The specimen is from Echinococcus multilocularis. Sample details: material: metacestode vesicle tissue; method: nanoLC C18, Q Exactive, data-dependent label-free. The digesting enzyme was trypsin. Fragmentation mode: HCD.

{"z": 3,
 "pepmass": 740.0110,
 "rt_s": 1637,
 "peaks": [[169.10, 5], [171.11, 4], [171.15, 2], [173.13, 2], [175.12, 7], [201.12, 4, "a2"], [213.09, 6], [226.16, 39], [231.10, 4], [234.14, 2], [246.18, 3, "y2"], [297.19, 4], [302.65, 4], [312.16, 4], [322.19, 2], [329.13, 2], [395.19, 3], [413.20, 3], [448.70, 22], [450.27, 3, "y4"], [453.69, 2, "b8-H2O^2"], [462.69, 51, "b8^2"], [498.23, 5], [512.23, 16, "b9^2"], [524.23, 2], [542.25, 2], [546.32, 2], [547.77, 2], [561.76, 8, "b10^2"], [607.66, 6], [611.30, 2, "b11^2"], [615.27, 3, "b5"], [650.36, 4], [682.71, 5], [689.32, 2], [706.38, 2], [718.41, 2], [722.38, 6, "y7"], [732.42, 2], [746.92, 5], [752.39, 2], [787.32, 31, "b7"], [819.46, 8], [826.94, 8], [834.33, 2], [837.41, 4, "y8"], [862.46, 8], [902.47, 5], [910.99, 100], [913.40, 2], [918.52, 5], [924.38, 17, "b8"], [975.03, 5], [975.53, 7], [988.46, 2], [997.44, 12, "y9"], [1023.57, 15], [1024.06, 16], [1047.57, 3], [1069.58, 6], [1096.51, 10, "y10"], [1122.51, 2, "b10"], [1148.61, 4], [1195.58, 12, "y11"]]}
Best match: (ac)-SVDRDGDHVVVC(cam)DNGTGFVK
ID confidence: 0.99
Theoretical neutral mass: 2217.0120 Da
Mass error: -0.4 ppm
Intensity explained: 34%
Bond coverage: 10 of 19
Protein match: Actin protein 2 B (EmuJ_000801400, A0A068YDY9)
Likely interfering peptide: ETVTEVSSVQALSK (2+), giving b2 231.10, y2 234.14, y5 546.32, y7 732.42, y8 819.46, y9 918.52, y10 1047.57, y11 1148.61